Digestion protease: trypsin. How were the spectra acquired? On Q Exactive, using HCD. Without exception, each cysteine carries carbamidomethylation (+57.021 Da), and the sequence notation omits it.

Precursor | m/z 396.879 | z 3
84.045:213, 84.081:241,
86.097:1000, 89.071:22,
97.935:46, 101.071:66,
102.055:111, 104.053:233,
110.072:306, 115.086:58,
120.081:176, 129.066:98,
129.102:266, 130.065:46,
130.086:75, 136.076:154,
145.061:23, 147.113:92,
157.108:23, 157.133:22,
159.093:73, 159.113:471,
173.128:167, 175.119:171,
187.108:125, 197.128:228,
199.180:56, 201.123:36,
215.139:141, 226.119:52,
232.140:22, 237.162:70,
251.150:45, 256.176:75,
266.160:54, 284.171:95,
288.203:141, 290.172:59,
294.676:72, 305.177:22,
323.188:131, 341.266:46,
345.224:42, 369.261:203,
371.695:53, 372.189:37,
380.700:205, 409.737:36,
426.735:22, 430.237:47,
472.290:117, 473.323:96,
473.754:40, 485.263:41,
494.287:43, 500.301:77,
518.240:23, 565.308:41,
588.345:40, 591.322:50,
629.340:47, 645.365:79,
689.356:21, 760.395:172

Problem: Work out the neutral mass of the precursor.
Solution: 1187.615 Da, i.e. (m/z − 1.00728) × 3.

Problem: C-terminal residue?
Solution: Arginine, symbol R.

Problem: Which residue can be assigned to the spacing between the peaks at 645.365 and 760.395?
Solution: A gap of 115.030 fits aspartate (D), residue mass 115.027.

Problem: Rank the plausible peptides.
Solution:
  EISVDGN[Deamidated]GKIR, 99%

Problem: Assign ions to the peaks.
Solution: 84.05 [Imm-E-H2O] | 84.08 [Imm-K-NH3] | 86.10 [Imm-L/I] | 102.06 [a1] | 157.11 [y1-H2O] | 175.12 [y1] | 215.14 [a2] | 237.16 [y4++] | 288.20 [y2] | 294.68 [y5++] | 323.19 [y6++] | 371.70 [y7-H2O++] | 372.19 [y7-NH3++] | 380.70 [y7++] | 430.24 [y8++] | 473.32 [y4] | 473.75 [y9++] | 588.35 [y5] | 645.37 [y6] | 760.40 [y7]

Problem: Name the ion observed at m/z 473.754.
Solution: Ion: y9++. m/z: 473.754. Corresponds to the last 9 residues (SVDGNGKIR), charge 2+.

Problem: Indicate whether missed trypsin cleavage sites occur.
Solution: The enzyme failed to cut after K9, giving a count of 1.

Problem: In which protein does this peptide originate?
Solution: Lipoxygenase domain-containing protein (NEMVEDRAFT_v1g202723, A7RVF3), residues 148 to 158; number of other genes with the same peptide: 2.